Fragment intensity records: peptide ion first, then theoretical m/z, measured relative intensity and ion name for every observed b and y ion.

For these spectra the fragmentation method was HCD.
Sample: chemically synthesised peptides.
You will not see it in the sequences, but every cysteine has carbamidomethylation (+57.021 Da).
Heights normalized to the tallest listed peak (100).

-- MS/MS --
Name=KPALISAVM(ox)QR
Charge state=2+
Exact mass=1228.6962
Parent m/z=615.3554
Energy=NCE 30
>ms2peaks
175.119 | 10 y1 / 226.155 | 35 b2 / 297.192 | 16 b3 / 303.178 | 3 y2 / 410.276 | 34 b4 /
450.213 | 7 y3 / 523.360 | 31 b5 / 549.281 | 13 y4 / 551.308 | 46 y10^2 / 610.392 | 8 b6 /
620.318 | 22 y5 / 681.429 | 2 b7 / 707.350 | 100 y6 / 780.498 | 3 b8 / 820.435 | 65 y7 /
933.519 | 45 y8 / 1004.556 | 54 y9 / 1101.609 | 61 y10

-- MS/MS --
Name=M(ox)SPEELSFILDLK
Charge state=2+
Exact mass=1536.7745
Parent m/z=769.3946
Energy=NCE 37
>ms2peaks
147.113 | 67 y1 / 235.075 | 51 b2 / 260.197 | 100 y2 / 375.224 | 51 y3 / 488.308 | 39 y4 /
601.392 | 26 y5 / 652.361 | 25 y11^2 / 748.460 | 17 y6 / 835.492 | 52 y7 / 948.576 | 50 y8 /
1077.619 | 25 y9 / 1206.662 | 21 y10 / 1303.714 | 34 y11

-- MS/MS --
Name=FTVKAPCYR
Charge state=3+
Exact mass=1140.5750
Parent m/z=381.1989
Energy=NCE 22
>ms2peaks
175.119 | 2 y1 / 249.123 | 17 b2 / 274.166 | 1 b5^2 / 298.136 | 9 y4^2 / 322.692 | 1 b6^2 /
333.655 | 2 y5^2 / 338.182 | 4 y2 / 397.703 | 54 y6^2 / 447.237 | 70 y7^2 / 497.761 | 100 y8^2 /
547.324 | 2 b5 / 595.266 | 51 y4 / 666.303 | 56 y5 / 794.398 | 16 y6 / 893.466 | 1 y7

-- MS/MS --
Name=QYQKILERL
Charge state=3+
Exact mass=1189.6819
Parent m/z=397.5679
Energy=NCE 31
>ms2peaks
132.102 | 4 y1 / 265.668 | 1 y4^2 / 288.203 | 12 y2 / 292.129 | 5 b2 / 386.258 | 3 y6^2 /
417.246 | 75 y3 / 420.188 | 1 b3 / 530.330 | 100 y4 / 548.283 | 2 b4 / 643.414 | 34 y5 /
661.367 | 1 b5 / 771.509 | 10 y6

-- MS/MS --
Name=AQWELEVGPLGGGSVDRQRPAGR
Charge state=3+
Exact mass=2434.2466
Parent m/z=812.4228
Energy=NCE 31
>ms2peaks
175.119 | 11 y1 / 200.103 | 67 b2 / 386.182 | 17 b3 / 400.230 | 8 y4 / 420.749 | 23 y7^2 /
515.225 | 23 b4 / 628.309 | 14 b5 / 656.845 | 5 y13^2 / 757.352 | 10 b6 / 761.914 | 40 y15^2 /
790.424 | 100 y16^2 / 839.958 | 57 y17^2 / 904.480 | 50 y18^2 / 961.022 | 49 y19^2 / 1018.519 | 7 b19^2 /
1025.543 | 43 y20^2 / 1118.583 | 53 y21^2

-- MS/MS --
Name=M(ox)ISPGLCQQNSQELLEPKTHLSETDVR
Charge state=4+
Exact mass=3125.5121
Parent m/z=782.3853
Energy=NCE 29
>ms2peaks
175.119 | 19 y1 / 261.127 | 55 b2 / 274.187 | 100 y2 / 348.159 | 49 b3 / 478.743 | 3 y8^2 /
490.262 | 3 y4 / 502.233 | 8 b5 / 529.267 | 5 y9^2 / 615.317 | 16 b6 / 619.305 | 4 y5 /
641.841 | 54 y11^2 / 661.344 | 4 y17^3 / 706.337 | 29 y6 / 762.904 | 14 y13^2 / 775.348 | 7 b7 /
819.446 | 30 y14^2 / 836.746 | 2 b22^3 / 883.968 | 17 y15^2 / 927.128 | 26 y24^3 / 947.997 | 8 y16^2 /
956.138 | 8 y25^3 / 956.480 | 30 y8 / 991.513 | 14 y17^2 / 1048.535 | 13 y18^2 / 1057.527 | 9 y9 /
1112.564 | 5 y19^2 / 1176.593 | 5 y20^2 / 1185.622 | 4 y10 / 1254.615 | 8 b22^2 / 1256.608 | 7 y21^2 /
1282.675 | 24 y11 / 1411.718 | 5 y12 / 1524.802 | 3 y13